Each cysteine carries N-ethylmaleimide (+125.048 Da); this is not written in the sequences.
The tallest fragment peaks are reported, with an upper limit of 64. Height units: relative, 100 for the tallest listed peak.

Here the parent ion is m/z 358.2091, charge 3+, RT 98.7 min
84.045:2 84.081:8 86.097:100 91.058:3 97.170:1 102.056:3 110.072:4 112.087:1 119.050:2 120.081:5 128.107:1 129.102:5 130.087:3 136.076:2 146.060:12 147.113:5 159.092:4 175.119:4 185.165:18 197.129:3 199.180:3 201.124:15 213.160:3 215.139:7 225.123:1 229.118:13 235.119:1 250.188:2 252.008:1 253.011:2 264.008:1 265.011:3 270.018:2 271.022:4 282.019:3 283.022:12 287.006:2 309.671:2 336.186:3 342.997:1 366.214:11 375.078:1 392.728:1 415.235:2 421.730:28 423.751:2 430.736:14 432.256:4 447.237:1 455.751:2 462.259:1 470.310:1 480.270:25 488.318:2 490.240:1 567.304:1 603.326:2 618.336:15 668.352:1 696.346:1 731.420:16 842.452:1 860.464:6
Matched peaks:
  147.113 y1
  432.256 y3
  618.336 y4
  309.671 y4 2+
  731.420 y5
  366.214 y5 2+
  860.464 y6
  430.736 y6 2+
  480.270 y7 2+
  213.160 b2
  129.102 y1-H2O
  130.087 y1-NH3
  415.235 y3-NH3
  842.452 y6-H2O
  421.730 y6-H2O 2+
  185.165 a2
  201.124 VE-CO internal
  229.118 VE internal
  84.045 E-H2O immonium
  84.081 K-NH3 immonium
  86.097 L/I immonium
  102.056 E immonium
  112.087 R-NH3 immonium
  159.092 W immonium
Top candidate: IVELWREK
Estimated confidence: 99%
Close rivals: none close
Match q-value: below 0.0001
From protein: Coatomer subunit beta' (beta'COP, O62621)
Taxon: Drosophila melanogaster
Order taken from the database: R6-E7

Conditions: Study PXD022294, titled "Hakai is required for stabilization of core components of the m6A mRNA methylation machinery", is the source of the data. The sample derives from Drosophila melanogaster. Sample conditions: strain: S2R+; material: cells; genotype: control knockdown (lacZ dsRNA). Enzyme: trypsin. Spectra were acquired by HCD fragmentation; the instrument was Q Exactive Plus.